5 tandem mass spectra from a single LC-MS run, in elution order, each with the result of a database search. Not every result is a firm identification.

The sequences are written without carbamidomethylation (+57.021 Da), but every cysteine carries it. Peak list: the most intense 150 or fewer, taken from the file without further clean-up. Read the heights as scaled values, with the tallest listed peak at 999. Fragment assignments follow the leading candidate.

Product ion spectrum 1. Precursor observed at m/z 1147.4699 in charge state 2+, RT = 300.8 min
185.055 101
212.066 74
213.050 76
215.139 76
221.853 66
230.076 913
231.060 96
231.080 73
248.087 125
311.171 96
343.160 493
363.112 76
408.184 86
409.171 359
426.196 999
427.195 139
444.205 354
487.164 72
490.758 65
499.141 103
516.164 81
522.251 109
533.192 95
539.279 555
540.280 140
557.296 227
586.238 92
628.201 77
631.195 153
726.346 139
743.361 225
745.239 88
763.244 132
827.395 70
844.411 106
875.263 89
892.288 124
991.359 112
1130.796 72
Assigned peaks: 248.09 is y2, 533.19 is y5, 763.24 is y7, 892.29 is y8, 991.36 is y9, 230.08 is b2, 343.16 is b3, 444.21 is b4, 557.30 is b5, 743.36 is b6, 844.41 is b7, 231.06 is y2-NH3, 516.16 is y5-NH3, 631.20 is y6-NH3, 745.24 is y7-H2O, 875.26 is y8-NH3, 212.07 is b2-H2O, 213.05 is b2-NH3, 426.20 is b4-H2O, 539.28 is b5-H2O, 726.35 is b6-NH3, 827.40 is b7-NH3, 215.14 is int. LT, 231.08 is b2 isotope, 540.28 is b5-H2O isotope
Top candidate: DNLTLWTTDNEVEN(deam)DGNNDN - uncertain, 50% or DNLTLWTTDNEVENDGNN(deam)DN - outside chance, 35% or DNLTLWTTDNEVENDGN(deam)NDN - outside chance, 10%
The site of the modification is ambiguous.

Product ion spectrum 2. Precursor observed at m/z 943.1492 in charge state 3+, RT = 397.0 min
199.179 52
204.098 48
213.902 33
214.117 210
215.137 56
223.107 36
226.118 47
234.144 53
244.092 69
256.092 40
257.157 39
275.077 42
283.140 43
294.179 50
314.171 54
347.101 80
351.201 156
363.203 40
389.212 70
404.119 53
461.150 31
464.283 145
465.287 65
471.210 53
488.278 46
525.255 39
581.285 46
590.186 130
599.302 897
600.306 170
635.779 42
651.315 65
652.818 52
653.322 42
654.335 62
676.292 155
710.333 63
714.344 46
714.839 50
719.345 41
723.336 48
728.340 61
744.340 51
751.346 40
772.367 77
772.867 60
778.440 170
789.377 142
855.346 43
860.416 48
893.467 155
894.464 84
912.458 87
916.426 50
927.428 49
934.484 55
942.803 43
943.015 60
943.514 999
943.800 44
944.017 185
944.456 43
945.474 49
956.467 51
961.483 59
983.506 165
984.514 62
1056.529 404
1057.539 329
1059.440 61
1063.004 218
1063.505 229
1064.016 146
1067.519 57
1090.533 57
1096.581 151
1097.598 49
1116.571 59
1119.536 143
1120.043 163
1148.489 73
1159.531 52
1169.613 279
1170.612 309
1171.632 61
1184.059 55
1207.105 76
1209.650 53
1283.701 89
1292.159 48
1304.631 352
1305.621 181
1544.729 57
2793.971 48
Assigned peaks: 294.18 is y2, 351.20 is y3, 464.28 is y4, 778.44 is y7, 893.47 is y8, 1056.53 is y9, 1169.61 is y10, 894.46 is y25+++, 1159.53 is b12, 772.37 is b16++, 226.12 is b3-H2O, 283.14 is b4-H2O, 635.78 is b13-H2O++, 728.34 is b15-NH3++, 314.17 is int. ELA, 465.29 is y4 isotope, 772.87 is b16++ isotope, 1057.54 is y9 isotope, 1170.61 is y10 isotope
Top candidate: GSVGIDGSSNREELAAIIYDTNVLGFK at M+2 - probable, 90%

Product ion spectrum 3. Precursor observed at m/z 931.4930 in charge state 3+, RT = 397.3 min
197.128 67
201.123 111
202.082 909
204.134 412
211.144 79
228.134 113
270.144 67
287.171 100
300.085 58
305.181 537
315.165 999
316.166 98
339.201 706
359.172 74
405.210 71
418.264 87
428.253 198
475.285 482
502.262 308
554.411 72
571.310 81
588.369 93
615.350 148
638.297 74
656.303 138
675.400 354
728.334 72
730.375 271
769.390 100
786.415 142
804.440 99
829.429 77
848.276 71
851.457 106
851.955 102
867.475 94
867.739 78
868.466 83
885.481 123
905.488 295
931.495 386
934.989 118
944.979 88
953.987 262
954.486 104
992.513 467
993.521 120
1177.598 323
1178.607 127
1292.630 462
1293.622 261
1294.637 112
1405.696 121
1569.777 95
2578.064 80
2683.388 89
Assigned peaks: 204.13 is y2, 305.18 is y3, 418.26 is y4, 475.29 is y5, 588.37 is y6, 675.40 is y7, 804.44 is y8, 905.49 is y9, 992.51 is y10, 1177.60 is y12, 1292.63 is y13, 953.99 is y18++, 202.08 is b2, 315.17 is b3, 428.25 is b4, 786.42 is b8, 885.48 is b9, 201.12 is y4-NH3++, 638.30 is y13-NH3++, 944.98 is y18-H2O++, 656.30 is b7-NH3, 769.39 is b8-NH3, 867.48 is b9-H2O, 287.17 is a3, 197.13 is int. VP, 211.14 is int. PL, 228.13 is int. NL, 339.20 is int. PLQ, 359.17 is int. IGMG, 405.21 is int. LQY, 502.26 is int. PLQY, 615.35 is int. PLQYI, 730.38 is int. PLQYID, 316.17 is b3 isotope, 954.49 is y18++ isotope, 993.52 is y10 isotope, 1178.61 is y12 isotope, 1293.62 is y13 isotope
Top candidate: SNLIGMGIVPLQYIDGQSTESLGLTGK at M+1 - secure, 99%

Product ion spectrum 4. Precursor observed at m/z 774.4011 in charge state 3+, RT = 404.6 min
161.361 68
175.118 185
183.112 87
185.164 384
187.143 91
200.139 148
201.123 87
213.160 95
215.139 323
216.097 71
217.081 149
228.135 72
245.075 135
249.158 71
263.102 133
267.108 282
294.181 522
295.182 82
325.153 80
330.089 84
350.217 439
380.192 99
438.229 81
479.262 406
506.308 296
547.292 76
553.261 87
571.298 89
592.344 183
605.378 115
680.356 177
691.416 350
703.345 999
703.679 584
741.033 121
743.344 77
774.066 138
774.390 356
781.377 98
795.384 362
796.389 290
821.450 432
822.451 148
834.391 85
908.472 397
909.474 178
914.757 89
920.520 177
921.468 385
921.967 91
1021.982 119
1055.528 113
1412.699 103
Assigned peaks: 294.18 is y2, 680.36 is y5, 795.38 is y6, 908.47 is y7, 1412.70 is y11, 213.16 is b2, 350.22 is b3, 479.26 is b4, 592.34 is b5, 691.42 is b6, 185.16 is a2, 380.19 is int. LHE, 295.18 is y2 isotope, 796.39 is y6 isotope, 909.47 is y7 isotope
Top candidate: VLHELVSEFDELLDKEEFK at M+2 - secure, 99%

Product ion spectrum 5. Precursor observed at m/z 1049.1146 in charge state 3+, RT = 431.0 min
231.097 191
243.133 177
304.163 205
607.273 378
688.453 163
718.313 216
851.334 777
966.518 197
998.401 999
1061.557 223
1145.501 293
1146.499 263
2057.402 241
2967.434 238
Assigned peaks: 304.16 is y2, 607.27 is y5, 851.33 is y7, 998.40 is y8, 718.31 is y6-H2O, 231.10 is int. ET, 243.13 is int. IE
Top candidate: YGDFDSIEEETITEIEQFFDESSEER at M+1 - uncertain, 60%

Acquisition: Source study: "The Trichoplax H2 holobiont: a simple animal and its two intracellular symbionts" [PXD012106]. Sample: Trichoplax sp. H2. Metaproteomics of whole Trichoplax H2 animals hosting two intracellular bacterial symbionts. Pooled samples of 10 or 30 individuals were analysed to characterise symbiont physiology. No experimental contrast between conditions is designed. Enzyme: trypsin. Mass spectrometer Q Exactive, fragmentation HCD.